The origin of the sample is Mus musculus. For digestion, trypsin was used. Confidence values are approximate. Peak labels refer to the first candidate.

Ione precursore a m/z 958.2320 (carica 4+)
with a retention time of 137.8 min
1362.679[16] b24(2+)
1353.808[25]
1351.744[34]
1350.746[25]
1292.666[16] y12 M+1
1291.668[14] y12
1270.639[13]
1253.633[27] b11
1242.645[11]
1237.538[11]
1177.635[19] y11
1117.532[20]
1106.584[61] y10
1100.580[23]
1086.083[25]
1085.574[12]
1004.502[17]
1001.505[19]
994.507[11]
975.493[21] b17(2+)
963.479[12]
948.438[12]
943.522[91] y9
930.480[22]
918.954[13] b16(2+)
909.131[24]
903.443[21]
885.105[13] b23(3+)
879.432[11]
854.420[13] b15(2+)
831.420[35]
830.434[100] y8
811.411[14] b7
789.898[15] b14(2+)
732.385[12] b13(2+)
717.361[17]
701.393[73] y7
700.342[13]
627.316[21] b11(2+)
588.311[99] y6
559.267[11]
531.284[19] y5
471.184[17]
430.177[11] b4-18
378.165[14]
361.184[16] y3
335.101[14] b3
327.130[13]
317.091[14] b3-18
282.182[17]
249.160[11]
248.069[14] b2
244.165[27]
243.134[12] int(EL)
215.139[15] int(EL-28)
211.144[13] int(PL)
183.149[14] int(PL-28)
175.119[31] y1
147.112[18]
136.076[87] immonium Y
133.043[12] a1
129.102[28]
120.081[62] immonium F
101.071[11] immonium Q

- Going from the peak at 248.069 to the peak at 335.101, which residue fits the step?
  The spacing comes out at 87.032. That corresponds to serine (S), residue mass 87.032.

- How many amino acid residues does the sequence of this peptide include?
  34 residues long.

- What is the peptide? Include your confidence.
  1. C[Carbamidomethyl]SSILLHGKEQPLDEELKDAFQNAYLELGGLGER, 99%

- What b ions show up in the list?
  b2, b3, b7, b11, b13, b14, b15, b16, b17, b23 and b24.

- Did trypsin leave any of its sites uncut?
  n = 2; after K9 and K18.

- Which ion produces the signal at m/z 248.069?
  The ion b2 gives the peak at m/z 248.069; it corresponds to the first 2 residues (CS), charge 1+.